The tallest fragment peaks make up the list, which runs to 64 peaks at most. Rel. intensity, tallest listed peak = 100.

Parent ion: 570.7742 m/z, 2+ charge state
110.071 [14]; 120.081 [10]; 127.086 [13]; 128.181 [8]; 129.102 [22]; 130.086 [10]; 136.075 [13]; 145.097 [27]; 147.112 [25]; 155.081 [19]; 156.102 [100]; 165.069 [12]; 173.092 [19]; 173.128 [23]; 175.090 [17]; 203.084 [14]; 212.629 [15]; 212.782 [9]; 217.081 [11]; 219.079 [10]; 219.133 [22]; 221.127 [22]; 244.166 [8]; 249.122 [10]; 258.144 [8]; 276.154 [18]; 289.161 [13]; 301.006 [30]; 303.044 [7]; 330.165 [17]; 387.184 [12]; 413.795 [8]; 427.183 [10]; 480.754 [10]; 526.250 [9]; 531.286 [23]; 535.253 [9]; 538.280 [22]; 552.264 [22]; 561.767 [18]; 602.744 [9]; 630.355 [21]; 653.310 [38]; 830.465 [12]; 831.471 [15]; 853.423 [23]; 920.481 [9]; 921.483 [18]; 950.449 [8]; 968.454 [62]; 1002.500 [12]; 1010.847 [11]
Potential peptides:
1. ATDK[Lactyl]TFEEK (90%)
Error: -0.7 ppm | Bonds covered: 7 of 8 | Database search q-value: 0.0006
Fragment annotation: 968.45 y7 | 653.31 y5 | 145.10 a2 | 147.11 y1 | 853.42 y6 | 552.26 y4 | 129.10 y1-H2O | 173.09 b2 | 155.08 b2-H2O | 276.15 y2 | 561.77 p-H2O++ | 387.18 y3-H2O | 130.09 y1-NH3 | 120.08 Imm-F | 535.25 y8++ | 526.25 y8-H2O++ | 950.45 y7-H2O | 258.14 y2-H2O

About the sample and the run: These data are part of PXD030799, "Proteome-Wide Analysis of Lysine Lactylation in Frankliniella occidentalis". Organism: Frankliniella sp. BIOUG14947-G11. Sample conditions: material: whole insect; extract: anti-lactyllysine immunoaffinity enrichment. Proteins were digested with trypsin. Instrument: Q Exactive HF, HCD.